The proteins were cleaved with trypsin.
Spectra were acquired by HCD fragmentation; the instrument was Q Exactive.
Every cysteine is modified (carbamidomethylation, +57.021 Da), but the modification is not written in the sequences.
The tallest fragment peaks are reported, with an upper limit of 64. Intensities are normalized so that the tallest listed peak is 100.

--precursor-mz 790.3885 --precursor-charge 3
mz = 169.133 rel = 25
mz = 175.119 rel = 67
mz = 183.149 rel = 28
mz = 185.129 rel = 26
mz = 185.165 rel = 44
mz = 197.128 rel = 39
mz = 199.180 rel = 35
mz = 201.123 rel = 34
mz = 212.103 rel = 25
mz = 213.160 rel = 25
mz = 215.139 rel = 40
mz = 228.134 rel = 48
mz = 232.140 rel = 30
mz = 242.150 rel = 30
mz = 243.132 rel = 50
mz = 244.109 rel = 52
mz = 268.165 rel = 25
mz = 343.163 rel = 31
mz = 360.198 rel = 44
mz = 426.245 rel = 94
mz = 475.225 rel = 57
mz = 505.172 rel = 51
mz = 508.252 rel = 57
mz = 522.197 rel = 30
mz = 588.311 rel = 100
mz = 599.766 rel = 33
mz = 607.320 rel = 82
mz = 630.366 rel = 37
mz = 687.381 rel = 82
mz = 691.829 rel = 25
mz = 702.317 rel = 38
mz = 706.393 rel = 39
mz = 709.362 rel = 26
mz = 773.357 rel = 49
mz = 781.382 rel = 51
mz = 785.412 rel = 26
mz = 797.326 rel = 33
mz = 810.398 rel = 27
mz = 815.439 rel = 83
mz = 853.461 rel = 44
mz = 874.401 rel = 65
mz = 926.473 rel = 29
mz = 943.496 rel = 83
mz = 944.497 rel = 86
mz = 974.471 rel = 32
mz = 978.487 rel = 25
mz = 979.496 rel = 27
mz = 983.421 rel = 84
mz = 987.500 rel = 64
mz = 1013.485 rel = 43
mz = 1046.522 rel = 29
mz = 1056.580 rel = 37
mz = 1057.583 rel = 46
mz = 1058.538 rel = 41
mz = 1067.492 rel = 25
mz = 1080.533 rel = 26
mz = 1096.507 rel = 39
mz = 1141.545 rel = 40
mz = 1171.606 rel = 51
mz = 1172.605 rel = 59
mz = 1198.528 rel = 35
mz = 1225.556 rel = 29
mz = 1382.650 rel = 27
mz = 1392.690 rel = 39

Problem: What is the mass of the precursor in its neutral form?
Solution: The expression (m/z − 1.00728) × 3 evaluates to 2368.144 Da.

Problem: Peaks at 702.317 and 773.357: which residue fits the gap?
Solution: Gap 71.040: alanine (A), residue mass 71.037.

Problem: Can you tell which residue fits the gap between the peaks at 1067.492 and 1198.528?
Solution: Taking the difference yields 131.036, in agreement with methionine (M), residue mass 131.040.

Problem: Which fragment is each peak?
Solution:
175.12	y1 +R
232.14	y2 +G
426.25	y4 +PP
702.32	y6 +M[Oxidation]E
773.36	y7 +A
874.40	y8 +T
987.50	y9 +I
1058.54	y10 +A
1171.61	y11 +L
1067.49	b9
1198.53	b10 +M
599.77	b10^2
1382.65	b12 +LA
691.83	b12^2
709.36	y7-CH4SO
1172.61	y11+i

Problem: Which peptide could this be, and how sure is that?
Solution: {"DMVQNHLTQMLAITAM[Oxidation]EPPGR": "99%"}

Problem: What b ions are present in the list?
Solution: b9, b10 and b12.

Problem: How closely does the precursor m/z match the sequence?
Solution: That is an error of +4.2 ppm, since the calculated m/z is 790.3852.

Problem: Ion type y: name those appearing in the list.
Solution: y1, y2, y4, y6, y7, y8, y9, y10 and y11.